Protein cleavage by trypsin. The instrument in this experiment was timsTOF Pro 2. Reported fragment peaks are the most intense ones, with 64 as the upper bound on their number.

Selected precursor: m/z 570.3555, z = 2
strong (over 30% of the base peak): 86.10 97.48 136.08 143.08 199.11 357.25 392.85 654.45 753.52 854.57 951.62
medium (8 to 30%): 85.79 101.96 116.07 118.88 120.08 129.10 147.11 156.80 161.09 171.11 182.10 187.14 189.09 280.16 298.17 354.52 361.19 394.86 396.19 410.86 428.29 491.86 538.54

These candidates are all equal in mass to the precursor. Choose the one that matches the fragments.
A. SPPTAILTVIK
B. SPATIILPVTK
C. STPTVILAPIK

Select C (STPTVILAPIK). Matched b and y ions: 1 for A, 1 for B and 8 for C.

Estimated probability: 99%
Matched peaks: immonium L/I 86.10 | y1-18 129.10 | y1 147.11 | a2 161.09 | int(TP-28) 171.11 | b2 189.09 | int(TP) 199.11 | int(PTV-18) 280.16 | int(PTV) 298.17 | y3 357.25 | y4 428.29 | y6 654.45 | y7 753.52 | y8 854.57 | y9 951.62